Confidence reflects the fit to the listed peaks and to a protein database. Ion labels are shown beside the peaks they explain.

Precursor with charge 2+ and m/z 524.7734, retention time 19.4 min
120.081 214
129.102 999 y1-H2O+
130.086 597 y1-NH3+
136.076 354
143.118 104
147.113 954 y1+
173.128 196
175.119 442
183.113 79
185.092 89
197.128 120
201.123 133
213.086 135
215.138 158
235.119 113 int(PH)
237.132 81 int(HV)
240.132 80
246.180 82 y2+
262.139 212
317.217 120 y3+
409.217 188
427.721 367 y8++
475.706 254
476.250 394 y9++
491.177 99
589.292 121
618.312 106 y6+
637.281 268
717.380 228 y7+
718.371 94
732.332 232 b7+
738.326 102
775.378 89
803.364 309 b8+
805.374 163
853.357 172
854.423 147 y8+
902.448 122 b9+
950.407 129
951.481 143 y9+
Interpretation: PPHVEGDAVK, 0.99
Elemental formula: C46H73N13O15
Precursor mass error: -2.5 ppm
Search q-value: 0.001
Order not shown by the fragments: E5-D7

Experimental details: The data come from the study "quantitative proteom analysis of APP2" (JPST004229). In terms of species, the sample is from Arabidopsis thaliana. Proteins were subjected to digestion with trypsin. Run on Orbitrap Exploris 480, fragmented with HCD.